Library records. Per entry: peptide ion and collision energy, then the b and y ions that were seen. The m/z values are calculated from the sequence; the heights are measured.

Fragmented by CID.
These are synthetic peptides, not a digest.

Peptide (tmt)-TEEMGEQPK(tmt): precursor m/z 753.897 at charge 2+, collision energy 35
331.218 6.00 <b1>
365.718 1.00 <y4^2>
376.276 18.99 <y1>
460.260 17.00 <b2>
473.328 100.00 <y2>
588.792 3.00 <y8^2>
589.303 46.00 <b3>
601.387 20.00 <y3>
720.344 30.00 <b4>
730.430 20.00 <y4>
777.365 18.01 <b5>
787.451 34.01 <y5>
906.408 83.98 <b6>
918.492 39.99 <y6>
1034.466 93.02 <b7>
1047.534 25.00 <y7>
1131.519 2.00 <b8>
1176.577 16.00 <y8>

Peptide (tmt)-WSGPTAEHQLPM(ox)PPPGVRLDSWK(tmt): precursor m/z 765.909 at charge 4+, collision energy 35
376.276 3.00 <y1>
461.936 1.00 <y10^3>
494.287 2.00 <y11^3>
503.282 1.00 <b2>
548.275 10.00 <b8^2>
560.303 2.00 <b3>
575.650 10.00 <y13^3>
612.304 45.00 <b9^2>
613.345 5.00 <y14^3>
643.875 2.00 <y9^2>
649.387 6.00 <y3>
656.031 1.00 <y15^3>
668.846 37.99 <b10^2>
692.401 2.00 <y10^2>
701.717 7.00 <y16^3>
717.372 3.00 <b11^2>
728.712 2.00 <b18^3>
740.927 22.00 <y11^2>
744.731 24.00 <y17^3>
758.403 3.00 <b5>
790.890 4.00 <b12^2>
804.749 7.00 <b20^3>
814.445 5.00 <y12^2>
829.441 4.00 <b6>
834.444 1.00 <y20^3>
853.451 2.00 <y21^3>
862.971 100.00 <y13^2>
877.498 2.00 <y5>
882.462 2.00 <y22^3>
887.943 9.00 <b14^2>
895.786 2.00 <b22^3>
919.513 18.01 <y14^2>
958.483 10.00 <b7>
983.543 5.00 <y15^2>
1033.599 1.00 <y6>
1095.542 4.00 <b8>
1223.601 1.00 <b9>
1336.685 2.00 <b10>
1480.847 1.00 <y11>

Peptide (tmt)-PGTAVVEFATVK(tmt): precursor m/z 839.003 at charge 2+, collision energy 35
376.276 87.01 <y1>
384.244 14.00 <b2>
475.344 34.01 <y2>
485.292 36.01 <b3>
511.808 1.00 <y7^2>
556.329 68.99 <b4>
561.342 1.00 <y8^2>
576.392 50.98 <y3>
647.429 45.00 <y4>
655.398 100.00 <b5>
754.466 73.00 <b6>
794.497 79.98 <y5>
883.509 85.01 <b7>
923.540 68.02 <y6>
1022.608 85.99 <y7>
1030.577 37.99 <b8>
1101.614 49.00 <b9>
1121.677 48.00 <y8>
1192.714 36.01 <y9>
1202.662 29.00 <b10>
1293.762 11.00 <y10>
1301.730 15.00 <b11>
1350.783 10.00 <y11>

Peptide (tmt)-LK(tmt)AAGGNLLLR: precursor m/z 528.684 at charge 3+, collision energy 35
175.119 20.00 <y1>
288.203 3.00 <y2>
343.254 9.00 <b1>
350.760 24.00 <b2^2>
371.732 1.00 <y7^2>
386.278 24.00 <b3^2>
401.287 2.00 <y3>
421.797 27.00 <b4^2>
442.769 5.00 <y9^2>
450.308 11.00 <b5^2>
478.818 8.00 <b6^2>
514.371 64.99 <y4>
535.840 73.00 <b7^2>
592.382 100.00 <b8^2>
621.398 40.99 <y10^2>
628.414 4.00 <y5>
648.924 75.00 <b9^2>
685.436 5.00 <y6>
700.512 1.00 <b2>
705.466 39.99 <b10^2>
742.457 20.00 <y7>
813.494 11.00 <y8>
884.531 14.00 <y9>
899.608 4.00 <b5>
1070.672 1.00 <b7>

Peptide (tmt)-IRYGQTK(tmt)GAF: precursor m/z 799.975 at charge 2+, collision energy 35
343.254 10.00 <b1>
440.758 2.00 <y6^2>
499.355 13.00 <b2>
628.851 5.00 <y9^2>
651.403 15.00 <y4>
653.406 37.99 <b7^2>
662.419 5.00 <b3>
681.917 52.98 <b8^2>
717.435 100.00 <b9^2>
719.440 8.00 <b4>
752.450 16.00 <y5>
847.499 8.00 <b5>
880.509 4.00 <y6>
937.530 13.00 <y7>
948.546 6.00 <b6>
1100.594 27.00 <y8>
1256.695 5.00 <y9>

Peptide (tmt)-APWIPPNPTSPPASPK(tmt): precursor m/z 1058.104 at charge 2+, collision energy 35
301.207 3.00 <b1>
376.276 2.00 <y1>
398.260 1.00 <b2>
473.328 11.00 <y2>
555.821 8.00 <y9^2>
560.361 4.00 <y3>
584.339 25.00 <b3>
631.398 2.00 <y4>
697.423 83.01 <b4>
709.896 47.00 <y12^2>
728.450 2.00 <y5>
766.438 3.00 <y13^2>
794.476 1.00 <b5>
825.503 36.01 <y6>
859.477 2.00 <y14^2>
908.004 18.01 <y15^2>
912.535 5.00 <y7>
1005.572 9.00 <b7>
1013.583 2.00 <y8>
1110.636 15.00 <y9>
1203.672 1.00 <b9>
1224.679 6.00 <y10>
1290.704 8.00 <b10>
1321.731 6.00 <y11>
1418.784 100.00 <y12>
1531.868 3.00 <y13>
1555.847 2.00 <b13>
1642.879 4.00 <b14>
1815.000 3.00 <y15>